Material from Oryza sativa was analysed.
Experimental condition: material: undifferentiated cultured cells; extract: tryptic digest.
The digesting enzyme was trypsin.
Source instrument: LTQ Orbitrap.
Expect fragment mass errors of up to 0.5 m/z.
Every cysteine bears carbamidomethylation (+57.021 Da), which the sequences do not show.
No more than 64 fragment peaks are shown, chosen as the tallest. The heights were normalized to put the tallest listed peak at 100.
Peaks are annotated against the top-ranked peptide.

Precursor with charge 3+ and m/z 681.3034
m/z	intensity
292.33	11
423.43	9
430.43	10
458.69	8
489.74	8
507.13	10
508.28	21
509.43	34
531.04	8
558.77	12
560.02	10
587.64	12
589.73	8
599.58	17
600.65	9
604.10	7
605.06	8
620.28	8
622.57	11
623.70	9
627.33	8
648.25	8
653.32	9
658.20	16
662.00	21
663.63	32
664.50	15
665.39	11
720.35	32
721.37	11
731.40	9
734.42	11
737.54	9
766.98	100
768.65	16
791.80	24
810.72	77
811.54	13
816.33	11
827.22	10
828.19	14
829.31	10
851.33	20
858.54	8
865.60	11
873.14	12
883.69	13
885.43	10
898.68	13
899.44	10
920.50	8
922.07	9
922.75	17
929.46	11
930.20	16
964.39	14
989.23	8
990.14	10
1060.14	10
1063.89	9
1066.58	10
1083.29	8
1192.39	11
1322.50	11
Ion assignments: 720.35 -> y6+; 851.33 -> y7+; 627.33 -> y11++; 989.23 -> b10+; 531.04 -> b11++; 1322.50 -> b13+; 662.00 -> b13++; 791.80 -> b15++; 964.39 -> y8-H2O+
Interpretation: SGLIDDMGAEAMMMEALEK
Chance of being right: 90%
Chemical formula: C83H140N20O31S4 | Theoretical neutral mass: 2040.8876 Da | Error: +0.4 ppm | Intensity explained: 15% | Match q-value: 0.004 | Organism: Oryza sativa | Observed mass: 2040.888 Da | Residues the ladder does not order: S1-G8, A9-E10, M14-E15, A16-K19